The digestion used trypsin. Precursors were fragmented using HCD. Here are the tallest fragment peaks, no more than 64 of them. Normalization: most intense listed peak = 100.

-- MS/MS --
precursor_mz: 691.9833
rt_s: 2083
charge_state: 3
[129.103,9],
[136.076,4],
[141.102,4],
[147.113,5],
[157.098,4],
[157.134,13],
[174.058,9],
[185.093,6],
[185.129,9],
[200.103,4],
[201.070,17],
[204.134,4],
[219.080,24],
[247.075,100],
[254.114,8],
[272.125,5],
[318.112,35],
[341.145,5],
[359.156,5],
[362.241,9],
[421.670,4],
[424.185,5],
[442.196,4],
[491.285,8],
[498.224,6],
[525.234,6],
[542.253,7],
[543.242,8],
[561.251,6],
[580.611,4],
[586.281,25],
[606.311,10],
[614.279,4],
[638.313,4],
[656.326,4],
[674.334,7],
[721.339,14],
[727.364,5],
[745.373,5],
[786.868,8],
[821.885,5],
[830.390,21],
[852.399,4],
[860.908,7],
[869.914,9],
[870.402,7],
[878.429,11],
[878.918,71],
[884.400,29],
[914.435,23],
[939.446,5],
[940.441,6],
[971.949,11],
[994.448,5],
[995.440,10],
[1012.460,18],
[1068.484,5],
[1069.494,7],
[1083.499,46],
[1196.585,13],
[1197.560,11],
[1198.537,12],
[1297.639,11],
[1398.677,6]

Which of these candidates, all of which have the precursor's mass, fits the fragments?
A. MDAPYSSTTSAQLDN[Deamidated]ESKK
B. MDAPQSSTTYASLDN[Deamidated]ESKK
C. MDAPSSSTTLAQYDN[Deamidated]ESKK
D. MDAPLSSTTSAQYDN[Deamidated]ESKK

C
The counts of b and y ions that match are 11 for A, 11 for B, 19 for C and 15 for D.

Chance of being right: 99%
Ion assignments: y1 147.113 | y3 362.241 | y4 491.285 | y5 606.311 | y6 721.339 | y7 884.400 | y8 1012.460 | y9 1083.499 | y9(2+) 542.253 | y10 1196.585 | y11 1297.639 | y12 1398.677 | y14(2+) 786.868 | y15(2+) 830.390 | y16(2+) 878.918 | y16(3+) 586.281 | y17(2+) 914.435 | y18(2+) 971.949 | b2 247.075 | b3 318.112 | y1-H2O 129.103 | y8-H2O 994.448 | y8-NH3 995.440 | y8-NH3(2+) 498.224 | y15-NH3(2+) 821.885 | y16-H2O(2+) 869.914 | y16-NH3(2+) 870.402 | a2 219.080 | int. PS-CO 157.098 | int. LA-CO 157.134 | int. PS 185.093 | int. LA 185.129 | int. AQ 200.103 | int. PSS-H2O 254.114 | int. PSS 272.125 | int. PSSS 359.156 | int. PSSSTT 561.251 | immonium Y 136.076